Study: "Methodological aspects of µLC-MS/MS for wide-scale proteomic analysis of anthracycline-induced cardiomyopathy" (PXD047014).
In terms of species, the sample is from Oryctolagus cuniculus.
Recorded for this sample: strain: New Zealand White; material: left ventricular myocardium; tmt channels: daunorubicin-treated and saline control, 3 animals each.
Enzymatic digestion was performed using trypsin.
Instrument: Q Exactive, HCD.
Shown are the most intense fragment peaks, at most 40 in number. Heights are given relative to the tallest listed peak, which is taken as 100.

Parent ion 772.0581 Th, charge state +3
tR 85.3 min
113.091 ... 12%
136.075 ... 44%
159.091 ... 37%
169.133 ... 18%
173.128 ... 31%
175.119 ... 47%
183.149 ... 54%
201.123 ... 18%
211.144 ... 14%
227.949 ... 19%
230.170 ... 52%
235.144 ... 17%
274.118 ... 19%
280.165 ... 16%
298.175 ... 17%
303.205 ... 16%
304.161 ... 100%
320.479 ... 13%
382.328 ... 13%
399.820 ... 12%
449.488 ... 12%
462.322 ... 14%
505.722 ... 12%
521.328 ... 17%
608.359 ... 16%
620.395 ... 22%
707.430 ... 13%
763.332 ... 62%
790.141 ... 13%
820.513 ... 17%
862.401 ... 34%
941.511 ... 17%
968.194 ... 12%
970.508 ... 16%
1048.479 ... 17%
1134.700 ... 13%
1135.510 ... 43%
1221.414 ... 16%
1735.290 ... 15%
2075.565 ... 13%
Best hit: VYK(tmt)SLC(mmts)PISWVSAWDER 99%
Mods: a TMT 6/10/11-plex tag on K3 and methylthio (MMTS) blocking on C6
Chemical formula: C103[13C]4H161N24[15N]O28S2
Precursor error: +1.5 ppm
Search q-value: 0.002
Order not shown by the fragments: V1-K3, C6-I8, S12-D15
Explained peaks: 304.161 (y2); 763.332 (y6); 183.149 (int. PI-28); 230.170 (whole tag); 175.119 (y1); 136.075 (imm. Y); 1135.510 (y9); 159.091 (imm. W); 862.401 (y7); 173.128 (int. SL-28); 620.395 (b3); 274.118 (int. SW); 201.123 (int. SL); 820.513 (b5); 235.144 (a2); 521.328 (int. YK(tmt)); 298.175 (int. PIS); 1048.479 (y8); 608.359 (int. YK(tmt)S); 280.165 (int. PIS-18); 211.144 (int. PI); 707.430 (b4)